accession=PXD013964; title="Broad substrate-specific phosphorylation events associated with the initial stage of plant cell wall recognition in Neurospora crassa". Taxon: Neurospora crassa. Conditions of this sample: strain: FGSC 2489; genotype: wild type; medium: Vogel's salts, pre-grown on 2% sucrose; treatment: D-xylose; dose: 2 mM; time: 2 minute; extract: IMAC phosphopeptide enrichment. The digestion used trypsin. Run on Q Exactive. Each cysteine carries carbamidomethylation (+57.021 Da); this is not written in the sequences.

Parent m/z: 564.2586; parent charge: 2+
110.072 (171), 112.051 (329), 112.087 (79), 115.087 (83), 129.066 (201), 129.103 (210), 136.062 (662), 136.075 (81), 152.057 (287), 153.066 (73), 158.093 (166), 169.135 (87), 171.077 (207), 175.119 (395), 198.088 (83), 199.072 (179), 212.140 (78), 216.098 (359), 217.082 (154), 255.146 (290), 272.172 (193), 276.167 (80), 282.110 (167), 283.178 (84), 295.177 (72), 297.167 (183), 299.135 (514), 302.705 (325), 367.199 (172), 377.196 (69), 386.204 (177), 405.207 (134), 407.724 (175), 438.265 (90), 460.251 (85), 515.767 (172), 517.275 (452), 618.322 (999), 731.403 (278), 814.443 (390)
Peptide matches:
1. TNT[+79.9663]LTGSTPR (prob. 0.99)
Mods: phosphorylation on T3
Molecular formula: C42H75N14O20P
Calculated monoisotopic mass: 1126.5020 Da
Error: +0.6 ppm
Matched intensity: 52%
Bond coverage: 7 of 9
From protein: Polarized growth protein Boi2 (NCU06648, Q7S7I3)
Residues: 319-328
Protein's organism: Neurospora crassa
Precursor neutral mass: 1126.503 Da
Explained peaks: imm R-NH3 112.087 | y(1)-NH3 158.093 | y(1) 175.119 | b(2)-H2O 198.088 | b(2)-NH3 199.072 | b(2) 216.098 | y(2)-NH3 255.146 | y(2) 272.172 | b(3)-H3PO4 299.135 | y(8)-H3PO4²⁺ 407.724 | y(4) 460.251 | y(5) 517.275 | y(6) 618.322 | y(7) 731.403 | y(8)-H3PO4 814.443